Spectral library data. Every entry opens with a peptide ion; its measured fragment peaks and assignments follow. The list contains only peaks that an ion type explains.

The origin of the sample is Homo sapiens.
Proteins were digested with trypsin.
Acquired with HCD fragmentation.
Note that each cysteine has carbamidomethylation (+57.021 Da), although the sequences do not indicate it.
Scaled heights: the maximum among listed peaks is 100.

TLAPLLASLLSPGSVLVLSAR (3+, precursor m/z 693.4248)
175.119 5 (y1)
187.144 36 (a2)
211.144 5 (internal PL)
215.139 26 (b2)
224.103 5 (internal SPG-H2O)
242.112 5 (internal SPG)
286.176 8 (b3)
324.229 8 (internal PLL)
333.189 7 (y3)
395.264 11 (internal LAPL)
446.274 20 (y4)
454.266 7 (internal PGSVL)
499.804 21 (y10++)
545.342 37 (y5)
595.382 7 (internal PLLASL)
609.401 6 (b6)
658.427 47 (y6)
749.454 15 (b8-H2O)
757.495 13 (y7)
767.471 10 (b8)
844.524 14 (y8)
880.555 6 (b9)
901.547 28 (y9)
998.604 100 (y10)
1085.634 50 (y11)
1198.712 13 (y12)
1398.829 6 (y14)
Posterior probability: 0.99

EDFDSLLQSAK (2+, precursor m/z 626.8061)
120.082 100 (F immonium)
129.103 22 (y1-H2O)
147.114 16 (y1)
217.082 15 (a2)
218.152 9 (y2)
227.069 25 (b2-H2O)
235.109 13 (internal DF-CO)
245.080 29 (b2)
263.104 14 (internal DF)
298.144 10 (internal DSL-H2O)
305.185 45 (y3)
316.154 10 (internal DSL)
332.127 14 (internal FDS-H2O)
350.139 10 (internal FDS)
374.136 11 (b3-H2O)
416.221 19 (y4-NH3)
433.245 38 (y4)
546.331 60 (y5)
576.195 15 (b5-H2O)
659.415 40 (y6)
746.448 74 (y7)
861.477 73 (y8)
1008.547 33 (y9)
Posterior probability: 0.99